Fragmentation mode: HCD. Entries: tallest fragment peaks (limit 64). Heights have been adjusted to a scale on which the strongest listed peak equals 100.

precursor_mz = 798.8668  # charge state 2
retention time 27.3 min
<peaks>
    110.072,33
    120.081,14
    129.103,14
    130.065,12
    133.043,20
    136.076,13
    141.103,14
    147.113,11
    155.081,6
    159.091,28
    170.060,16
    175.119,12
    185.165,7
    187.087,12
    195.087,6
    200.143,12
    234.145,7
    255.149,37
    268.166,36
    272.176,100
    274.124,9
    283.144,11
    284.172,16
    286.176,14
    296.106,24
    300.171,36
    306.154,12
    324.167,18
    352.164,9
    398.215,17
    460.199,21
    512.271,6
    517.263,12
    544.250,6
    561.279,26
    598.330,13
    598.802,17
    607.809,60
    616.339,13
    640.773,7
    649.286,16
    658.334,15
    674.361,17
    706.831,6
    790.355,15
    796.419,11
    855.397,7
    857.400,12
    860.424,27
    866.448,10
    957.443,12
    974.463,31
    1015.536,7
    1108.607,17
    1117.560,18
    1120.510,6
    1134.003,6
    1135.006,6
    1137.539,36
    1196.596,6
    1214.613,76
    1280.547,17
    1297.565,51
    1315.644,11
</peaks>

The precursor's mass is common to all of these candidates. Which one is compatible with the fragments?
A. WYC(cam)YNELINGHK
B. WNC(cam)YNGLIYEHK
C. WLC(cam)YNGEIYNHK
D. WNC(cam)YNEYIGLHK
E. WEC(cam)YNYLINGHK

C (WLC(cam)YNGEIYNHK). For the b and y ions, the match counts are 2 for A, 2 for B, 12 for C, 2 for D and 2 for E.

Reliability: 99%
Matched peaks: 272.176: a_2 | 1297.565: y_10 | 300.171: b_2 | 1137.539: y_9 | 110.072: imm. H | 974.463: y_8 | 159.091: imm. W | 860.424: y_7 | 561.279: y_4 | 460.199: b_3 | 133.043: imm. C(cam) | 674.361: y_5 | 1280.547: y_10-NH3 | 398.215: y_3 | 649.286: y_10²⁺ | 284.172: y_2 | 790.355: parent-NH3²⁺ | 129.103: y_1-H2O | 136.076: imm. Y | 957.443: y_8-NH3 | 147.113: y_1 | 274.124: int LC(cam) | 640.773: y_10-NH3²⁺ | 544.250: y_4-NH3 | 1120.510: y_9-NH3